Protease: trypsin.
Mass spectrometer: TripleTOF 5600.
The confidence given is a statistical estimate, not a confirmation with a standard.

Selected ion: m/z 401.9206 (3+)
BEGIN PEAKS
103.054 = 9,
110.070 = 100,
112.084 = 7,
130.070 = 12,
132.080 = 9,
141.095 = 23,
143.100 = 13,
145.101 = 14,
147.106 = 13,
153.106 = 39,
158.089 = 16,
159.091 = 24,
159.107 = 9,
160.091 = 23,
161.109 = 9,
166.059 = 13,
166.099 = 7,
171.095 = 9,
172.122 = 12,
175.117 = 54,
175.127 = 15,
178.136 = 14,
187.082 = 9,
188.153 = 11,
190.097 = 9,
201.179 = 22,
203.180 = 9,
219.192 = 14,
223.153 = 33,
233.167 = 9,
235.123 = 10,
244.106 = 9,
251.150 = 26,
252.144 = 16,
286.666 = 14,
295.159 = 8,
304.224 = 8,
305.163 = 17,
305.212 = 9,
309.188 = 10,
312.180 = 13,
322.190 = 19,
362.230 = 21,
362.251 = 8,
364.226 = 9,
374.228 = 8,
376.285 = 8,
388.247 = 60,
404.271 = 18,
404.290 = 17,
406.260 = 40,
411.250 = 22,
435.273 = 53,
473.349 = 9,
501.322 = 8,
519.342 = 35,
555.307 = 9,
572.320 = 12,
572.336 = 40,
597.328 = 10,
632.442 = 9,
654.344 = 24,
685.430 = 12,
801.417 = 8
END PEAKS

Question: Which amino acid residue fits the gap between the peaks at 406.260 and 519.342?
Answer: The gap equals 113.082 and corresponds to leucine or isoleucine (L/I), which has a residue mass of 113.084.

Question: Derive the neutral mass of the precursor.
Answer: Computed: 1202.740 Da. Method: (m/z − 1.00728) × 3.

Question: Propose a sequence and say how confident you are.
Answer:
1. [iTRAQ8plex]-TLIHLFR (firm, 99%)

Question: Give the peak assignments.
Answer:
110.070 Imm-H
175.117 y1
286.666 y4^2
305.163 y2-17
305.212 tag ion
322.190 y2
406.260 b1
435.273 y3
519.342 b2
555.307 y4-17
572.336 y4